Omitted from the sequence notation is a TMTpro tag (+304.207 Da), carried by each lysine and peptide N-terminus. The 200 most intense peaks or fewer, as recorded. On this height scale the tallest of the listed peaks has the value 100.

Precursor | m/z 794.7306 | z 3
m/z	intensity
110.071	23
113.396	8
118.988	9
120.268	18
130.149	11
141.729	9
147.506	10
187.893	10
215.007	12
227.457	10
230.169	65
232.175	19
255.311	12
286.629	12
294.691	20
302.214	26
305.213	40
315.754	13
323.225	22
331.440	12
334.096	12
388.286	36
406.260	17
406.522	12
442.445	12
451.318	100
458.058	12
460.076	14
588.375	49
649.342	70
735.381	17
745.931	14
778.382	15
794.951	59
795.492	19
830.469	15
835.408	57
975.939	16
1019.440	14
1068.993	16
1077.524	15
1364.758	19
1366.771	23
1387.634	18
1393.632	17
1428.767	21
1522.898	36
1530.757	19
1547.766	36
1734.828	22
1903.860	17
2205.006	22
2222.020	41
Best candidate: TQDADERDSTENQHK, highly likely
Elemental formula: C84[13C]14H158N26[15N]4O38
Calculated mass: 2381.1704 Da
Error: -0.2 ppm
Share of listed intensity explained: 34%
Backbone bonds with an ion: 6 of 14
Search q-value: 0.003
Marked peaks:
mz,ion
451.318,y1
649.342,b3
835.408,b5
588.375,y2
305.213,cleaved tag
1547.766,y10
110.071,immonium H
294.691,y2^2+
406.260,b1
830.469,y4

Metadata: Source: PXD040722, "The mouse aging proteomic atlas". Organism of origin: Mus musculus. Sample details: strain: C57BL/6J; genotype: wild type; mixed in run: ages 6, 15, 24 and 30 months. Protein digestion was performed with trypsin. Spectra from Orbitrap Fusion Lumos.